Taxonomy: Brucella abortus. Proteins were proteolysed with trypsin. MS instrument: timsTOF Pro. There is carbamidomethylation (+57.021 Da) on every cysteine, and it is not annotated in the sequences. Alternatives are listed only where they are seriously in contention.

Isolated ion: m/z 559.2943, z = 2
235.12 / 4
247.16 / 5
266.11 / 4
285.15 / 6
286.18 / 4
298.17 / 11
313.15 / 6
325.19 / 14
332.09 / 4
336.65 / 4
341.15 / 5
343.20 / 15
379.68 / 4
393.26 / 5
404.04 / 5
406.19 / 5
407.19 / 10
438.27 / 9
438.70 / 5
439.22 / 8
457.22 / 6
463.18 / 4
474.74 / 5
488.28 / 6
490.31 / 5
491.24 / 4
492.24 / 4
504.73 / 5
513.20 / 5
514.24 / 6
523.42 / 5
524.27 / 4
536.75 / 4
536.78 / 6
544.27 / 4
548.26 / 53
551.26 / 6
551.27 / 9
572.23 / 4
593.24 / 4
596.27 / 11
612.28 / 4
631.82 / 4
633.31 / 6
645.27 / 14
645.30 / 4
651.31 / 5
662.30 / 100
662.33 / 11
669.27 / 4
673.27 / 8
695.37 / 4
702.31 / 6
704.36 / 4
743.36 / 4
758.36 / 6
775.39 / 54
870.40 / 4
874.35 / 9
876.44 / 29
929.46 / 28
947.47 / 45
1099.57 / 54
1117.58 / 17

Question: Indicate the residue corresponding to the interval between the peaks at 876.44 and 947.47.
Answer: gap=71.03; residue=alanine (A); residue mass=71.04

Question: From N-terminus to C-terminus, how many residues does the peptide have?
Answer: 11 residues long.

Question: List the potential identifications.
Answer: GIATINGNMAR
How sure: 0.99
Also possible: none

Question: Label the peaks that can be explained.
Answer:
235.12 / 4 [unknown]
247.16 / 5 [unknown]
266.11 / 4 [unknown]
285.15 / 6 [unknown]
286.18 / 4 [IAT internal]
298.17 / 11 [unknown]
313.15 / 6 [unknown]
325.19 / 14 [b4-H2O+]
332.09 / 4 [unknown]
336.65 / 4 [unknown]
341.15 / 5 [unknown]
343.20 / 15 [b4+]
379.68 / 4 [y7-NH3++]
393.26 / 5 [unknown]
404.04 / 5 [unknown]
406.19 / 5 [unknown]
407.19 / 10 [unknown]
438.27 / 9 [b5-H2O+]
438.70 / 5 [unknown]
439.22 / 8 [unknown]
457.22 / 6 [unknown]
463.18 / 4 [unknown]
474.74 / 5 [unknown]
488.28 / 6 [unknown]
490.31 / 5 [unknown]
491.24 / 4 [y4+]
492.24 / 4 [unknown]
504.73 / 5 [unknown]
513.20 / 5 [unknown]
514.24 / 6 [unknown]
523.42 / 5 [unknown]
524.27 / 4 [unknown]
536.75 / 4 [unknown]
536.78 / 6 [unknown]
544.27 / 4 [unknown]
548.26 / 53 [y5+]
551.26 / 6 [unknown]
551.27 / 9 [unknown]
572.23 / 4 [unknown]
593.24 / 4 [unknown]
596.27 / 11 [unknown]
612.28 / 4 [unknown]
631.82 / 4 [unknown]
633.31 / 6 [unknown]
645.27 / 14 [y6-NH3+]
645.30 / 4 [unknown]
651.31 / 5 [unknown]
662.30 / 100 [y6+]
662.33 / 11 [unknown]
669.27 / 4 [unknown]
673.27 / 8 [unknown]
695.37 / 4 [unknown]
702.31 / 6 [unknown]
704.36 / 4 [unknown]
743.36 / 4 [unknown]
758.36 / 6 [y7-NH3+]
775.39 / 54 [y7+]
870.40 / 4 [unknown]
874.35 / 9 [unknown]
876.44 / 29 [y8+]
929.46 / 28 [y9-H2O+]
947.47 / 45 [y9+]
1099.57 / 54 [unknown]
1117.58 / 17 [prec+]

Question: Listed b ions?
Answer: b4.

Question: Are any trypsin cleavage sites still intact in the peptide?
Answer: No.